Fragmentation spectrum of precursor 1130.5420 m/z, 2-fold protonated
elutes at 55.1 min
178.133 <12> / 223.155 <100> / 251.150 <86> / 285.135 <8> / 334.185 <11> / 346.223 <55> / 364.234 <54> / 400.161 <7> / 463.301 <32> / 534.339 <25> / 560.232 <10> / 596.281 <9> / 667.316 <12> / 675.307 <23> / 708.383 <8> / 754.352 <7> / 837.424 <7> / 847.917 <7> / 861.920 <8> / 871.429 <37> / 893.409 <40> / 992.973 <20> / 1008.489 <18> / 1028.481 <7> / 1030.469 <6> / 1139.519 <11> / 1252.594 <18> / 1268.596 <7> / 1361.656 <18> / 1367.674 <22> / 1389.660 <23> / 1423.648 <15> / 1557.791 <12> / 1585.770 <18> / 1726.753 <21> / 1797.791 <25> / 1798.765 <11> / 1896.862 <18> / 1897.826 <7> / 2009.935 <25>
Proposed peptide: HIIVAC(pam)EGNPYVPVHFDASV, carrying a sodium ion in place of a proton (+21.982 Da) at an undetermined site [fairly confident, 90%]
Organism: Bos taurus
Ions assigned: 560.232 = y5 | 893.409 = y8 | 1252.594 = y11 | 1423.648 = y13 | 1726.753 = y15 | 1797.791 = y16 | 1896.862 = y17 | 2009.935 = y18 | 251.150 = b2 | 364.234 = b3 | 463.301 = b4 | 534.339 = b5 | 708.383 = b6 | 837.424 = b7 | 1008.489 = b9 | 1268.596 = b11 | 1367.674 = b12 | 992.973 = b17²⁺ | 1028.481 = b18²⁺ | 675.307 = y12-NH3²⁺ | 346.223 = b3-H2O | 223.155 = a2 | 285.135 = internal HF | 334.185 = internal PVH

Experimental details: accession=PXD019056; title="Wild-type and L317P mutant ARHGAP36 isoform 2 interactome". organism=Mus musculus. Sample details: strain: NIH-3T3; material: fibroblast cells; treatment: retroviral transduction of ARHGAP36-LAP; time: 24 hours after transduction; medium: DMEM with 10% calf serum; extract: LAP tandem affinity purification (anti-GFP and S-protein beads), on-bead digest. Digest: trypsin.